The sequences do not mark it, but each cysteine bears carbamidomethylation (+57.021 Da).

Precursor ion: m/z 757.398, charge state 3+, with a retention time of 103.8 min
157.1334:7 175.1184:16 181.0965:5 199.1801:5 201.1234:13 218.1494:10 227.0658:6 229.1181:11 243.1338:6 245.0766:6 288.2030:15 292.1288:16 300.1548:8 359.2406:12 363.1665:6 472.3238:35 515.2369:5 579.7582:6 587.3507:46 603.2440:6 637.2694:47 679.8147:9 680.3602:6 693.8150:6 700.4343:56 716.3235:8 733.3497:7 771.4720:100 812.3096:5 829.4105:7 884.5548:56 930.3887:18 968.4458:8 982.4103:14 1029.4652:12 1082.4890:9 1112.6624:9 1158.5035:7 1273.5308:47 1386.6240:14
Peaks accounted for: 175.1184 = y1+ +R; 288.2030 = y2+ +L; 359.2406 = y3+ +A; 472.3238 = y4+ +I; 587.3507 = y5+ +D; 700.4343 = y6+ +L; 771.4720 = y7+ +A; 884.5548 = y8+ +L; 1112.6624 = y10+ +DI; 292.1288 = b2+ +YQ; 363.1665 = b3+ +A; 930.3887 = b8+; 1029.4652 = b9+ +V; 515.2369 = b9++; 1158.5035 = b10+ +E; 579.7582 = b10++; 1273.5308 = b11+ +D; 637.2694 = b11++; 1386.6240 = b12+ +I; 693.8150 = b12++; 227.0658 = DE-H2O internal; 245.0766 = DE internal; 300.1548 = ALD internal
What it could be:
1) YQAVHSDEVEDILALDIALR, 90%
Calculated mass: 2269.1590 Da; Precursor neutral mass: 2269.172 Da; Order not fixed by the main ion series: Y1-Q2, V4-E8
Probably mixed in: IDGNYGIILEVNCQTDFVAK/3 at m/z 757.04, with 218.1494 = y2+; 229.1181 = b2+; 680.3602 = y6+; 733.3497 = b7+; 968.4458 = y8+; 1082.4890 = y9+

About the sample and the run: Material from Escherichia coli was analysed. Benchmark for protein-based stable isotope probing (Protein-SIP) algorithms. Escherichia coli was grown to near-complete labeling on M9 glucose in which 1% or 10% of the glucose was single-carbon (13C2) or fully labeled (13C1-6) 13C glucose, in triplicate cultures. Labeled cells were then mixed with unlabeled cells at fixed ratios (50% to 99% unlabeled) to test quantification of partial labeling. Conditions of this sample: strain: K-12; material: cell pellet; medium: M9 minimal medium with glucose. Proteins were proteolysed with trypsin. Instrument used: Q Exactive Plus. Fragmentation used: HCD.